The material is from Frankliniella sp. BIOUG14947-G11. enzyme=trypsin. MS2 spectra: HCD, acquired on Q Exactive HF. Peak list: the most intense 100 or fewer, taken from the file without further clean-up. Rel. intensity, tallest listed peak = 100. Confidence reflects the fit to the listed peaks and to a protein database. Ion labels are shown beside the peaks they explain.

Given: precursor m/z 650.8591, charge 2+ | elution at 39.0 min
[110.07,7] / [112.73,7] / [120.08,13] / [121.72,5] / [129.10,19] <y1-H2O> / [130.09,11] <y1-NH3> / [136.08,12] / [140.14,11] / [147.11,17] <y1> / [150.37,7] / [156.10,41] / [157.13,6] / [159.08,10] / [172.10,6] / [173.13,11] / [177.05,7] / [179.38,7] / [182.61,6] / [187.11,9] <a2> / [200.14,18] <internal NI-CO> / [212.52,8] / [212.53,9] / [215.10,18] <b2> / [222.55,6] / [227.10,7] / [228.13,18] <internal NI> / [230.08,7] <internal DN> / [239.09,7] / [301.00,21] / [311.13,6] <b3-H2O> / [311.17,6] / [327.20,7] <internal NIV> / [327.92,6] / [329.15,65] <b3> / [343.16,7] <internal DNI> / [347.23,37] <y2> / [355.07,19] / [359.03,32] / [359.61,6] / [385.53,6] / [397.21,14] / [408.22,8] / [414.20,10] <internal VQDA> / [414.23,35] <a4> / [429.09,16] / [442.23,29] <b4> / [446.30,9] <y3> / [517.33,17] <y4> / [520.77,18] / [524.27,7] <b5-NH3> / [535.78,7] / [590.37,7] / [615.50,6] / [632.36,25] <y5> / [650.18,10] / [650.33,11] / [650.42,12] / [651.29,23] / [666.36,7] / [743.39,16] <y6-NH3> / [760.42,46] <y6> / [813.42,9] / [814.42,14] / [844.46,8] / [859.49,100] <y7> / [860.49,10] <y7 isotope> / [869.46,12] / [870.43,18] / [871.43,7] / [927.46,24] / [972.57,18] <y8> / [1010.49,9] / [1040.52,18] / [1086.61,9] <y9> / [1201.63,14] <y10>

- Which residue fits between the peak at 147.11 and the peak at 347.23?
  A difference of 200.12 is observed; it matches lysine (K) with lactylation, residue mass 200.12.

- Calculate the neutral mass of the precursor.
  Take the m/z, subtract 1.00728, multiply what remains by 2, and you get 1299.704 Da.

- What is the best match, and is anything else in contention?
  1. VDNIVQDAVK[Lactyl]K (0.90)

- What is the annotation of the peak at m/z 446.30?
  m/z 446.30 represents y3, namely the last 3 residues (VKK), charge 1+.

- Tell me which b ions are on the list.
  b2, b3 and b4.

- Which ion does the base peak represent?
  Identity of m/z 859.49: y7 - the last 7 residues (VQDAVKK), charge 1+.

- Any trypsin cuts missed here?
  Missed cleavages: none.